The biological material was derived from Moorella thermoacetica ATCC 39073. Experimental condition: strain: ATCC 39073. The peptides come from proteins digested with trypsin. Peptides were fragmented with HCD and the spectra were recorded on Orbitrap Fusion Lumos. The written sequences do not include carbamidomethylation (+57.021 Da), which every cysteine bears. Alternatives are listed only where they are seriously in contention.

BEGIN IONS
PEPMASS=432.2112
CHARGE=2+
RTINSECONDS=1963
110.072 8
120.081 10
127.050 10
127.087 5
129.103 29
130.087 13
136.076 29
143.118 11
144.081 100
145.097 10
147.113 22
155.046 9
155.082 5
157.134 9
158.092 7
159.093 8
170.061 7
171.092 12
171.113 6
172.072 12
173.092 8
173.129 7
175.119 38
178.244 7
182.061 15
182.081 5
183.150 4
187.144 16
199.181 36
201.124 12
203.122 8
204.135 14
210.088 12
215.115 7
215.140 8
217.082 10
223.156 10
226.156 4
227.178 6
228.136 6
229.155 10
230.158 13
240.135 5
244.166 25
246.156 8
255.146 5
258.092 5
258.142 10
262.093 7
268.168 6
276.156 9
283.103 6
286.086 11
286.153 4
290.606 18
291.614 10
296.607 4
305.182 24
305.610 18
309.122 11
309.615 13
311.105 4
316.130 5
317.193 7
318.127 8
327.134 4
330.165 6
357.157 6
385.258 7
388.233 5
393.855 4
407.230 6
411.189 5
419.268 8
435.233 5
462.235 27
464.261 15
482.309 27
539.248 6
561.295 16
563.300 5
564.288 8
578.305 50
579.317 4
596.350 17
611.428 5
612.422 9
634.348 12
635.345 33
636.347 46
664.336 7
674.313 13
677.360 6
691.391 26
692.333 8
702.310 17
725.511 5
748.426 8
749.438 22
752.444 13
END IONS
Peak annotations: 147.113 (y1+ +K) | 276.156 (y2+ +E) | 462.235 (y3+ +W) | 172.072 (b2+ +GN) | 129.103 (y1-H2O+) | 130.087 (y1-NH3+) | 258.142 (y2-H2O+) | 155.046 (b2-NH3+) | 286.086 (b3-NH3+) | 159.093 (imm. W)
Interpretation: GNMVWEK
Confidence: 0.90
Chemical formula: C38H58N10O11S | Calculated monoisotopic mass: 862.4007 Da | Precursor error: +8.2 ppm | Bonds covered: 4 of 6 | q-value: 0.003 | Taxon: Moorella thermoacetica | Measured neutral mass: 862.408 Da | Residues whose order the peaks leave open: G1-N2, M3-V4
Likely co-fragmented peptide: ATINFAAR/2 at m/z 432.24, with 173.092 (b2+) | 175.119 (y1+) | 246.156 (y2+) | 317.193 (y3+) | 464.261 (y4+) | 578.305 (y5+) | 691.391 (y6+)